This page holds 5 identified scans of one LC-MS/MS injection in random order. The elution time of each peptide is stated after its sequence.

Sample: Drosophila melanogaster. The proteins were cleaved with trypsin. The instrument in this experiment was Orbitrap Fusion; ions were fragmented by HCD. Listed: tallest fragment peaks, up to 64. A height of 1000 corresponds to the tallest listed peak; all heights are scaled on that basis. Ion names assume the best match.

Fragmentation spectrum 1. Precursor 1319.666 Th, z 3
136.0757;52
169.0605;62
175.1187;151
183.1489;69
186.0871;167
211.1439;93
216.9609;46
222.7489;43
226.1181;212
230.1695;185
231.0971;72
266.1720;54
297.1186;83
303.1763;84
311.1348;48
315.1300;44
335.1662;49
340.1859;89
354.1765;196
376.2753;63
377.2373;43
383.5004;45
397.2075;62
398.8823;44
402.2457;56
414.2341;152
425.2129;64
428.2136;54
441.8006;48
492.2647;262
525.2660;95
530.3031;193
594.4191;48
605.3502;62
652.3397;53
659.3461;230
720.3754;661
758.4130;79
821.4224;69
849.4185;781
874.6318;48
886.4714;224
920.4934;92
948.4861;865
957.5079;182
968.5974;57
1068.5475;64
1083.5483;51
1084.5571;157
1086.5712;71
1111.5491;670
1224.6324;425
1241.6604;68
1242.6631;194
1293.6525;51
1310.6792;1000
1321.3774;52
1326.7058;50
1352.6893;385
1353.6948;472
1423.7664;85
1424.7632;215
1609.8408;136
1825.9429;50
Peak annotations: 175.1187 y1 +R, 303.1763 y2 +Q, 402.2457 y3 +V, 530.3031 y4 +Q, 659.3461 y5 +E, 758.4130 y6 +V, 886.4714 y7 +Q, 957.5079 y8 +A, 1310.6792 y11 +PQQ, 1423.7664 y12 +L, 377.2373 b1 +[+229.1629]-F, 492.2647 b2 +D, 605.3502 b3 +L, 720.3754 b4 +D, 849.4185 b5 +E, 948.4861 b6 +V, 1111.5491 b7 +Y, 1224.6324 b8 +L, 1352.6893 b9 +Q, 1068.5475 y9-NH3, 1293.6525 y11-NH3, 821.4224 a5, 920.4934 a6, 1083.5483 a7, 183.1489 int. PL-CO, 186.0871 int. GQ, 211.1439 int. PL, 226.1181 int. QP, 231.0971 int. ET, 297.1186 int. EGQ-H2O, 315.1300 int. EGQ, 340.1859 int. PLE, 354.1765 int. PQQ, 397.2075 int. PLEG, 425.2129 int. PQQA, 428.2136 int. LEGQ, 525.2660 int. PLEGQ, 652.3397 int. PQQAQV, 136.0757 Imm-Y, 230.1695 tag ion, 1353.6948 b9 M+1
Leading candidate: [+229.1629]-FDLDEVYLQPLEGQIETEGQLPQQAQVEQVQR
Reliability: very likely
Next best: n/a
tR = 126.3 min

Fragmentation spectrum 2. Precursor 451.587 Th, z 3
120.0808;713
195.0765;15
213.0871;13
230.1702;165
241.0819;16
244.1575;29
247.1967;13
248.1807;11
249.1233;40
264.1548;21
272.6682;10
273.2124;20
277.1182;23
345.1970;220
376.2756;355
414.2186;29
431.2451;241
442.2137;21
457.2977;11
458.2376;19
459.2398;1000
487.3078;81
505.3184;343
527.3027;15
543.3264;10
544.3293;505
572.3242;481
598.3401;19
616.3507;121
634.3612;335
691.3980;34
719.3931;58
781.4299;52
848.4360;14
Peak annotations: 376.2756 y1 +K[+229.1629], 505.3184 y2 +E, 634.3612 y3 +E, 781.4299 y4 +F, 345.1970 b1 +[+229.1629]-D, 459.2398 b2 +N, 572.3242 b3 +I, 719.3931 b4 +F, 848.4360 b5 +E, 487.3078 y2-H2O, 244.1575 y2-H2O++, 616.3507 y3-H2O, 442.2137 b2-NH3, 431.2451 a2, 544.3293 a3, 691.3980 a4, 249.1233 int. FE-CO, 277.1182 int. FE, 120.0808 Imm-F, 230.1702 tag ion
Leading candidate: [+229.1629]-DNIFEEK[+229.1629]
Reliability: near certain
Next best: n/a
tR = 57.5 min

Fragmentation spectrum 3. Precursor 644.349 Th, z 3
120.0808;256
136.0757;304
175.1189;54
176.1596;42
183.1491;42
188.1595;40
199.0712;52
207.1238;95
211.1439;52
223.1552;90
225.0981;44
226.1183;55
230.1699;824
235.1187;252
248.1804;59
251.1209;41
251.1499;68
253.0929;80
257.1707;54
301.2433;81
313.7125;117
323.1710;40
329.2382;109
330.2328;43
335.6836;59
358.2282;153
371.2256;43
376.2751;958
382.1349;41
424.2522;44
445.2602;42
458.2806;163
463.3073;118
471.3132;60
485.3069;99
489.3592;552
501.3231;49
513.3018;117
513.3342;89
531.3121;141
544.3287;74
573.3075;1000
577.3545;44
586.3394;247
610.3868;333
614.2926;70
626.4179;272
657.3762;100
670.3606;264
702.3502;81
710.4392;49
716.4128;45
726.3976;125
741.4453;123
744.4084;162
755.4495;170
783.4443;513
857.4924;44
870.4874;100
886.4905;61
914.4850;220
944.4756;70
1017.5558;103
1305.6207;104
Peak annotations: 376.2751 y1 +K[+229.1629], 489.3592 y2 +I, 626.4179 y3 +H, 313.7125 y3++, 741.4453 y4 +D, 371.2256 y4++, 870.4874 y5 +E, 1017.5558 y6 +F, 329.2382 b1 +[+229.1629]-V, 458.2806 b2 +E, 573.3075 b3 +D, 670.3606 b4 +P, 783.4443 b5 +L, 914.4850 b6 +M, 1305.6207 b9 +FED, 301.2433 a1, 755.4495 a5, 886.4905 a6, 183.1491 int. PL-CO, 211.1439 int. PL, 223.1552 int. HI-CO, 225.0981 int. DH-CO, 251.1499 int. HI, 253.0929 int. DH, 382.1349 int. EDH, 120.0808 Imm-F, 230.1699 tag ion
Leading candidate: [+229.1629]-VEDPLMFEDHIK[+229.1629]
Reliability: near certain
Next best: n/a
tR = 83.0 min

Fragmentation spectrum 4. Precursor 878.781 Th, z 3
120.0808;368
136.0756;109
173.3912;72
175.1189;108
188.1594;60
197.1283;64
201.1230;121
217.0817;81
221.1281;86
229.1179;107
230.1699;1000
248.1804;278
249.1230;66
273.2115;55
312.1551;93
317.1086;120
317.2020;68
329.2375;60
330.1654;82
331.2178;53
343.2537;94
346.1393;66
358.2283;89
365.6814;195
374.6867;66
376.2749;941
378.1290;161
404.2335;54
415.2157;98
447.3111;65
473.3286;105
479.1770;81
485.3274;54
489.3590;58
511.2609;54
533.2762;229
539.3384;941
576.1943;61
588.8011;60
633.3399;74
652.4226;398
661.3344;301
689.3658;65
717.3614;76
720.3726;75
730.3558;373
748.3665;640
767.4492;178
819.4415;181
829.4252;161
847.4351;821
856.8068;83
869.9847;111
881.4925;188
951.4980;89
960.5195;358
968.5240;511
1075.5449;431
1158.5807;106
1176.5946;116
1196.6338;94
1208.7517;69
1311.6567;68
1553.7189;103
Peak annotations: 376.2749 y1 +K[+229.1629], 539.3384 y2 +Y, 652.4226 y3 +I, 767.4492 y4 +D, 881.4925 y5 +N, 968.5240 y6 +S, 1196.6338 y8 +DI, 1311.6567 y9 +D, 317.2020 b1 +[+229.1629]-S, 404.2335 b2 +S, 533.2762 b3 +E, 661.3344 b4 +Q, 748.3665 b5 +S, 847.4351 b6 +V, 960.5195 b7 +L, 1075.5449 b8 +D, 1176.5946 b9 +T, 1553.7189 b12 +FDD, 951.4980 y6-NH3, 730.3558 b5-H2O, 829.4252 b6-H2O, 1158.5807 b9-H2O, 633.3399 a4, 720.3726 a5, 819.4415 a6, 201.1230 int. IS, 217.0817 int. SE, 221.1281 int. TF-CO, 229.1179 int. LD, 249.1230 int. TF, 312.1551 int. LDT-H2O, 317.1086 int. SND, 330.1654 int. LDT, 378.1290 int. FDD, 415.2157 int. SVLD, 479.1770 int. DTFD, 120.0808 Imm-F, 136.0756 Imm-Y, 230.1699 tag ion
Leading candidate: [+229.1629]-SSEQSVLDTFDDISNDIYK[+229.1629]
Reliability: near certain
Next best: n/a
tR = 117.3 min

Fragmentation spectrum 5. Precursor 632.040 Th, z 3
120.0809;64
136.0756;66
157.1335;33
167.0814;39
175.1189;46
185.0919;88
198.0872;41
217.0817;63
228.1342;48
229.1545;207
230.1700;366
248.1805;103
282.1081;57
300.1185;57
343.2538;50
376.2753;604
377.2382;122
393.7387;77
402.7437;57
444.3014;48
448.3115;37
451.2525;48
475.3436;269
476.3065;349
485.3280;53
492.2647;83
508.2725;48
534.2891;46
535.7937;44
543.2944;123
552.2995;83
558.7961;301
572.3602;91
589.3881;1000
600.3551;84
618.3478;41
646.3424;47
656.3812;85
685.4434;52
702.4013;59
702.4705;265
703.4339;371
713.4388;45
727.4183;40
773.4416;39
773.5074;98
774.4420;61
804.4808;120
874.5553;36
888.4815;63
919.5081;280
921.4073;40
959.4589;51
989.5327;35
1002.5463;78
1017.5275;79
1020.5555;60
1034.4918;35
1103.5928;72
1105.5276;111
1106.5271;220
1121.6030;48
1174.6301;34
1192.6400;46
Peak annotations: 376.2753 y1 +K[+229.1629], 475.3436 y2 +V, 702.4705 y4 +IN, 773.5074 y5 +A, 874.5553 y6 +T, 377.2382 b1 +[+229.1629]-F, 476.3065 b2 +V, 589.3881 b3 +L, 703.4339 b4 +N, 804.4808 b5 +T, 919.5081 b6 +D, 1020.5555 b7 +T, 1121.6030 b8 +T, 1192.6400 b9 +A, 572.3602 y3-NH3, 685.4434 y4-NH3, 1002.5463 b7-H2O, 1103.5928 b8-H2O, 1174.6301 b9-H2O, 448.3115 a2, 217.0817 int. TD, 228.1342 int. LN, 120.0809 Imm-F, 230.1700 tag ion
Leading candidate: [+229.1629]-FVLNTDTTAINVK[+229.1629]
Reliability: near certain
Next best: n/a
tR = 93.9 min